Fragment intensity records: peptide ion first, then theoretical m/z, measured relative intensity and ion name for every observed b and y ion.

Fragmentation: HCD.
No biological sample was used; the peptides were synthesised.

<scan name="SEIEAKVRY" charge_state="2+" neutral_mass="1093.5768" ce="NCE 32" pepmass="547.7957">
<MZ>182.0812 217.0819 318.6950 330.1660 338.1823 383.2163 437.2507 439.7584 457.2587 459.2086 504.2797 530.2457 565.3456 636.3828 757.4091 765.4254 878.5094</MZ>
<rel>368 813 36 146 73 92 160 517 79 81 88 62 221 770 23 1000 522</rel>
<ion>"y1" "b2" "y5++" "b3" "y2" "y6++" "y3" "y7++" "b8++" "b4" "y8++" "b5" "y4" "y5" "b7" "y6" "y7"</ion>
</scan>

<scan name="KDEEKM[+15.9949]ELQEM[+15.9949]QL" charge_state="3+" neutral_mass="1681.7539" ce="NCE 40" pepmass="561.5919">
<MZ>132.1019 244.1292 260.1605 373.1718 389.1760 407.1959 453.6973 502.2144 510.2393 574.2686 630.3093 638.7899 712.3076 777.3447 906.3873</MZ>
<rel>1000 406 177 282 63 59 315 559 451 463 568 353 89 57 171</rel>
<ion>"y1" "b2" "y2" "b3" "b6++" "y3" "b7++" "b4" "b8++" "b9++" "b5" "b10++" "b11++" "b6" "b7"</ion>
</scan>

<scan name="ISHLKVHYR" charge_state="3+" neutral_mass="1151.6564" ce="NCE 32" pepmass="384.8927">
<MZ>175.1190 201.1234 238.1242 287.6584 338.1823 351.7059 408.2480 451.2664 475.2412 476.7774 520.2934 574.3096 579.3613 702.4045 815.4886</MZ>
<rel>247 74 269 53 804 162 293 12 605 369 425 710 6 1000 880</rel>
<ion>"y1" "b2" "y3++" "y4++" "y2" "y5++" "y6++" "b4" "y3" "y7++" "y8++" "y4" "b5" "y5" "y6"</ion>
</scan>

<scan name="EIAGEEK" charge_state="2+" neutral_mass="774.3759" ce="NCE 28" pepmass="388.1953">
<MZ>147.1128 243.1339 267.1319 276.1554 405.1980 462.2195 533.2566 629.2777</MZ>
<rel>201 41 172 180 28 575 1000 27</rel>
<ion>"y1" "b2" "y5++" "y2" "y3" "y4" "y5" "b6"</ion>
</scan>